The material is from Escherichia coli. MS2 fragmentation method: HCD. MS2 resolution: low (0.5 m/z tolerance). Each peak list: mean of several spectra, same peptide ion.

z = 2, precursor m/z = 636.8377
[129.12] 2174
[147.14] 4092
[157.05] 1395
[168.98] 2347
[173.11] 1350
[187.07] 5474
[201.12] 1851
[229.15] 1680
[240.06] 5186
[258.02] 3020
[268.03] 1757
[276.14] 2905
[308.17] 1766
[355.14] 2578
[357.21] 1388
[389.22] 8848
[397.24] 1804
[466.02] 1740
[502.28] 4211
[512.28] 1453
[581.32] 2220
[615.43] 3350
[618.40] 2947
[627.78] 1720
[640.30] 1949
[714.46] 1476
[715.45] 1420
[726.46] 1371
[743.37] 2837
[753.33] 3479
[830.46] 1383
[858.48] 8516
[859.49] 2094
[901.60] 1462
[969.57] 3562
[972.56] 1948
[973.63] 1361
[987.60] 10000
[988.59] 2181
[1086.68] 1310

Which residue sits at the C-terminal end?
Lysine (K).

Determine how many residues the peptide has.
11 residues in total.

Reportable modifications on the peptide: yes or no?
The answer is no.

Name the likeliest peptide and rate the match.
- EGVEDQLILEK (very high, 99%)

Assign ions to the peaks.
{"129.12": "y1-H2O", "147.14": "y1", "168.98": "b2-H2O", "187.07": "b2", "258.02": "a3", "268.03": "b3-H2O", "276.14": "y2", "308.17": "y5++", "389.22": "y3", "397.24": "b4-H2O", "502.28": "y4", "512.28": "b5-H2O", "615.43": "y5", "627.78": "p-H2O++", "640.30": "b6-H2O", "726.46": "y6-NH3", "743.37": "y6", "753.33": "b7-H2O", "858.48": "y7", "859.49": "y7 M+1", "987.60": "y8", "988.59": "y8 M+1", "1086.68": "y9"}

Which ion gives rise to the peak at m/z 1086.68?
It is y9 at m/z 1086.68: the last 9 residues (VEDQLILEK), charge 1+.

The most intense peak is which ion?
m/z: 987.60 | Ion: y8 | Description: the last 8 residues (EDQLILEK), charge 1+